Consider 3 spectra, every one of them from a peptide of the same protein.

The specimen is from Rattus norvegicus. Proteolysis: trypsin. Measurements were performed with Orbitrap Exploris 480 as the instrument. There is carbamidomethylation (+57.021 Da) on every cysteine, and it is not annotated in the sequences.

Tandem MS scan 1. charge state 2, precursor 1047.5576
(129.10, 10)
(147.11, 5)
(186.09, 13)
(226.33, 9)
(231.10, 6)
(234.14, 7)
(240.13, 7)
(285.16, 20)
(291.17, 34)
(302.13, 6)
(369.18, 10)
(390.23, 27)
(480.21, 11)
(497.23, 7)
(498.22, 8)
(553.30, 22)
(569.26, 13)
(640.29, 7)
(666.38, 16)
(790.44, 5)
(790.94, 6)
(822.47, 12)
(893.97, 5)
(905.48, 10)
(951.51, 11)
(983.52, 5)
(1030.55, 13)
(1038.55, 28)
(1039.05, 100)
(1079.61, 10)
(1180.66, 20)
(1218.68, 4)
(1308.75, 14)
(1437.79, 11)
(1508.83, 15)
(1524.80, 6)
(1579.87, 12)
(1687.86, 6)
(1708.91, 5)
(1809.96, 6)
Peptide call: QGVTEAAEKTKEGVLYVGSK
Match confidence: almost certain, 99%
Runners-up: none
Interpreted peaks: [(129.10, "y1-H2O+"), (147.11, "y1+"), (186.09, "b2+"), (231.10, "internal-TE"), (234.14, "y2+"), (285.16, "b3+"), (291.17, "y3+"), (302.13, "internal-TEA"), (369.18, "b4-NH3+"), (390.23, "y4+"), (497.23, "b5-H2O+"), (498.22, "b5-NH3+"), (553.30, "y5+"), (569.26, "b6-NH3+"), (640.29, "b7-NH3+"), (666.38, "y6+"), (790.44, "y15++"), (790.94, "y15++ 13C"), (822.47, "y8+"), (893.97, "b17-NH3++"), (905.48, "y17++"), (951.51, "y9+"), (983.52, "y19++"), (1038.55, "p-H2O++"), (1039.05, "p-NH3++"), (1079.61, "y10+"), (1180.66, "y11+"), (1308.75, "y12+"), (1437.79, "y13+"), (1508.83, "y14+"), (1524.80, "b15-NH3+"), (1579.87, "y15+"), (1687.86, "b16-NH3+"), (1708.91, "y16+"), (1809.96, "y17+")]

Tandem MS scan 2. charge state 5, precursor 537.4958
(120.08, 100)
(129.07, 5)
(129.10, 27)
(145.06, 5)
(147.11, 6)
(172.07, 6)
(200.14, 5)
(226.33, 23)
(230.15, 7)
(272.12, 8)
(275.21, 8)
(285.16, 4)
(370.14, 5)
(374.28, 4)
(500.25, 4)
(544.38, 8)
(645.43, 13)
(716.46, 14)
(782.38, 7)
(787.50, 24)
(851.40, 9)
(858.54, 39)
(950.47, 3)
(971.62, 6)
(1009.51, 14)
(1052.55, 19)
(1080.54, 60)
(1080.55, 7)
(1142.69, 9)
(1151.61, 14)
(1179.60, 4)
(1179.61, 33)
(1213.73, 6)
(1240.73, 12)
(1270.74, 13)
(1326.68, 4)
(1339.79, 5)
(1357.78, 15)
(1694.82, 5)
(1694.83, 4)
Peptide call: TKEQASHLGGAVFSGAGNIAAATGLVKK
Match confidence: almost certain, 99%
Runners-up: none
Interpreted peaks: [(120.08, "immonium F"), (129.07, "internal-GA"), (129.10, "y1-H2O+"), (145.06, "internal-SG"), (147.11, "y1+"), (172.07, "internal-GN"), (230.15, "b2+"), (275.21, "y2+"), (285.16, "internal-GNI"), (374.28, "y3+"), (544.38, "y5+"), (645.43, "y6+"), (716.46, "y7+"), (782.38, "b7+"), (787.50, "y8+"), (858.54, "y9+"), (971.62, "y10+"), (1009.51, "b10+"), (1052.55, "a11+"), (1080.54, "b11+"), (1142.69, "y12+"), (1151.61, "a12+"), (1179.61, "b12+"), (1213.73, "y13+"), (1270.74, "y14+"), (1326.68, "b13+"), (1357.78, "y15+"), (1694.83, "b18-H2O+")]

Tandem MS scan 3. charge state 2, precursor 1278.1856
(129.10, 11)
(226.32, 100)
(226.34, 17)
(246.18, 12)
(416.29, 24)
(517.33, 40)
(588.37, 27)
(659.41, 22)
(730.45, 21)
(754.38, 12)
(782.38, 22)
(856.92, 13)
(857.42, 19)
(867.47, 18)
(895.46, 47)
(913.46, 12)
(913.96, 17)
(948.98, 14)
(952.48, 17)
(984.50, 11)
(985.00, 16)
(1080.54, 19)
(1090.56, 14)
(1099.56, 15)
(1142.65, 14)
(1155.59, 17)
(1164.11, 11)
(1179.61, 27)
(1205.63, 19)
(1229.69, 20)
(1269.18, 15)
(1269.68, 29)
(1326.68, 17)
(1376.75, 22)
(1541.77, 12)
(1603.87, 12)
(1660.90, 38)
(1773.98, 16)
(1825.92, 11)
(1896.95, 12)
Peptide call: TKEQASHLGGAVFSGAGNIAAATGLVK
Match confidence: almost certain, 99%
Runners-up: none
Interpreted peaks: [(129.10, "y1-H2O+"), (246.18, "y2+"), (416.29, "y4+"), (517.33, "y5+"), (588.37, "y6+"), (659.41, "y7+"), (730.45, "y8+"), (754.38, "a7+"), (782.38, "b7+"), (856.92, "b18++"), (857.42, "b18++ 13C"), (867.47, "a8+"), (895.46, "b8+"), (913.46, "b19++"), (913.96, "b19++ 13C"), (948.98, "b20++"), (952.48, "b9+"), (984.50, "b21++"), (985.00, "b21++ 13C"), (1080.54, "b11+"), (1142.65, "y13+"), (1155.59, "b25++"), (1179.61, "b12+"), (1229.69, "y14+"), (1269.18, "p-H2O++"), (1269.68, "p-NH3++"), (1326.68, "b13+"), (1376.75, "y15+"), (1541.77, "b16+"), (1603.87, "y18+"), (1660.90, "y19+"), (1773.98, "y20+"), (1825.92, "b19+"), (1896.95, "b20+")]

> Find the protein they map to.
Beta-synuclein (Sncb, Q63754).

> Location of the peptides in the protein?
QGVTEAAEKTKEGVLYVGSK (24-43), TKEQASHLGGAVFSGAGNIAAATGLVK (59-85), TKEQASHLGGAVFSGAGNIAAATGLVKK (59-86).

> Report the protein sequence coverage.
Of the 137 residues in the protein, the peptides cover 48, or 35%.